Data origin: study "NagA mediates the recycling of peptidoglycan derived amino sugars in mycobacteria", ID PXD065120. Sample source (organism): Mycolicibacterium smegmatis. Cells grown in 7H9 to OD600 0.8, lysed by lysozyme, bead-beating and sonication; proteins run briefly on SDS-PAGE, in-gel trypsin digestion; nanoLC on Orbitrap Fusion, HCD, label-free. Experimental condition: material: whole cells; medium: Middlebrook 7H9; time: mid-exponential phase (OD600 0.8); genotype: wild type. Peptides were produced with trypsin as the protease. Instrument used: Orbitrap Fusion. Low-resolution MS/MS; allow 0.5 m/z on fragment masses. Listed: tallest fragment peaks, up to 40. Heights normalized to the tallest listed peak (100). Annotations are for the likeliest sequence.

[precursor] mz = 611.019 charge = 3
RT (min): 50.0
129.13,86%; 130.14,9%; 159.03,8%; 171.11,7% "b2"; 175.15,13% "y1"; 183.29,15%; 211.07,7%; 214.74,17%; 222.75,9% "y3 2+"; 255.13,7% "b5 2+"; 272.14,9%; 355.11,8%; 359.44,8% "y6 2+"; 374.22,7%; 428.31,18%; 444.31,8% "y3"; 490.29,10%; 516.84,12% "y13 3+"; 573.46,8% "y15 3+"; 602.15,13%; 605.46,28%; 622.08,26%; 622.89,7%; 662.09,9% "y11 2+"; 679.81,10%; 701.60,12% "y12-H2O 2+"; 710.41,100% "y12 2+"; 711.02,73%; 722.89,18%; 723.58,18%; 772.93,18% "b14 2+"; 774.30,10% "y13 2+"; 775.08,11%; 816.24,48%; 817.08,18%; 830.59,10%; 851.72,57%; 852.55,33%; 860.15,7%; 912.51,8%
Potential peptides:
* LGIKPLYLSETGDRIR (0.99)
Theoretical neutral mass: 1830.0363 Da | Taxon: Mycolicibacterium smegmatis | Precursor neutral mass: 1830.035 Da | Residues the ladder does not order: L6-E10, T11-D13